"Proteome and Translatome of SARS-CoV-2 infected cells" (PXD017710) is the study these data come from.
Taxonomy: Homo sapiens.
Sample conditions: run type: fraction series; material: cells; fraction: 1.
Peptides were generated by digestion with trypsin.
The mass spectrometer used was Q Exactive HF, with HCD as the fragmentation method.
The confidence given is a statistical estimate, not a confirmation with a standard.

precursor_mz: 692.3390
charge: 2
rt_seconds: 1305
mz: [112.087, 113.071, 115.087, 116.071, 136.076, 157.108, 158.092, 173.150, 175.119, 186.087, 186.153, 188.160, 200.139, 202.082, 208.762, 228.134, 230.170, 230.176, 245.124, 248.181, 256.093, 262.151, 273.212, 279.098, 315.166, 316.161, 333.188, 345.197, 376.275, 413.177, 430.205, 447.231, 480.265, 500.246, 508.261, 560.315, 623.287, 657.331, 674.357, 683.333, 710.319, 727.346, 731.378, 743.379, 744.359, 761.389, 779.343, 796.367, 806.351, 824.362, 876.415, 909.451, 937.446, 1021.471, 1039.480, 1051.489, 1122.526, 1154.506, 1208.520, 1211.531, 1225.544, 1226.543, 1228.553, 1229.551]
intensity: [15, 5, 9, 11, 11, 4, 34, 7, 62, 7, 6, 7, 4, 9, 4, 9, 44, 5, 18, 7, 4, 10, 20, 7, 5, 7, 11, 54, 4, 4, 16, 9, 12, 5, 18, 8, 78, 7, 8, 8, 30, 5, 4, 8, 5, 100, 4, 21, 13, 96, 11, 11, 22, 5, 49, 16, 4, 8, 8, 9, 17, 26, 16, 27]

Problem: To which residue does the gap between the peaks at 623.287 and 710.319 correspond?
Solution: The gap comes to 87.032. The residue that fits is serine (S), residue mass 87.032.

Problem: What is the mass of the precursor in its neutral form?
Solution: A neutral mass of 1382.663 Da follows from (m/z − 1.00728) × 2.

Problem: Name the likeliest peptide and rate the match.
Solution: [TMT6plex]-DYDSNLNASR [0.99]

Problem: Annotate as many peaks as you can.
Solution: 112.087 is Imm-R-NH3 | 136.076 is Imm-Y | 157.108 is y1-H2O | 158.092 is y1-NH3 | 175.119 is y1 | 186.087 is internal NA | 200.139 is internal NL-CO | 202.082 is internal SN | 228.134 is internal NL | 230.170 is intact tag | 245.124 is y2-NH3 | 262.151 is y2 | 279.098 is internal YD | 315.166 is internal SNL | 316.161 is y3-NH3 | 333.188 is y3 | 345.197 is b1 | 430.205 is y4-NH3 | 447.231 is y4 | 480.265 is a2 | 508.261 is b2 | 560.315 is y5 | 623.287 is b3 | 657.331 is y6-NH3 | 674.357 is y6 | 683.333 is precursor-H2O^2+ | 710.319 is b4 | 743.379 is y7-H2O | 744.359 is y7-NH3 | 761.389 is y7 | 796.367 is a5 | 806.351 is b5-H2O | 824.362 is b5 | 876.415 is y8 | 909.451 is a6 | 937.446 is b6 | 1021.471 is y9-H2O | 1039.480 is y9 | 1051.489 is b7 | 1122.526 is b8